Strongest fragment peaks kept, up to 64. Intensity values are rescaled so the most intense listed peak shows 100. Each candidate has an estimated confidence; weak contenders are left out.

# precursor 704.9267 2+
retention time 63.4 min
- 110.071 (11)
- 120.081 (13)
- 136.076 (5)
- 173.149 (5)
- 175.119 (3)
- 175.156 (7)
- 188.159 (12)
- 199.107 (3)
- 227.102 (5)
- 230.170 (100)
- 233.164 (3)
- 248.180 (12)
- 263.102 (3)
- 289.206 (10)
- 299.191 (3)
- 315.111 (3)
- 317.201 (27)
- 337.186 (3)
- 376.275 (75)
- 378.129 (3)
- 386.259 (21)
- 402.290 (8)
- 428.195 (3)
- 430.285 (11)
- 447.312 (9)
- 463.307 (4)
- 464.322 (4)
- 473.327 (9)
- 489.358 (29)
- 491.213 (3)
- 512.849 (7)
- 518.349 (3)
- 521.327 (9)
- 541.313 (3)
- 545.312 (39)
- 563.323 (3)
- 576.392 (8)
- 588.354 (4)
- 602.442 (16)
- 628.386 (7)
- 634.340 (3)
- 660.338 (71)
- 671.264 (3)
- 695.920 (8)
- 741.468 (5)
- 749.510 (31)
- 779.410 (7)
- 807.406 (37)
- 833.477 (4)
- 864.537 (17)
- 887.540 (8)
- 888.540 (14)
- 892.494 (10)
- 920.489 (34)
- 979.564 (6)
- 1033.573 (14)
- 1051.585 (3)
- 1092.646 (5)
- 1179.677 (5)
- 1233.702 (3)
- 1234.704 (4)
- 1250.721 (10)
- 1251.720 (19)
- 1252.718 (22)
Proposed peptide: (+229.16)-SLDDFLIK(+229.16)
Confidence: 0.99
Modifications: a TMT 6/10/11-plex tag on the N-terminus and a TMT 6/10/11-plex tag on K8
Precursor mass error: +0.7 ppm
Intensity explained: 68%
Order not fixed by the main ion series: none
Assigned peaks: immonium F (120.081), intact tag (230.170), int DF (263.102), a1 (289.206), b1 (317.201), y1 (376.275), int DDF (378.129), a2 (402.290), b2 (430.285), y2 (489.358), int LDDF (491.213), b3 (545.312), y3 (602.442), b4 (660.338), parent-H2O++ (695.920), y4 (749.510), a5 (779.410), b5 (807.406), y5 (864.537), a6 (892.494), b6 (920.489), y6 (979.564), b7 (1033.573), y7 (1092.646)

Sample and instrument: For digestion, trypsin was used.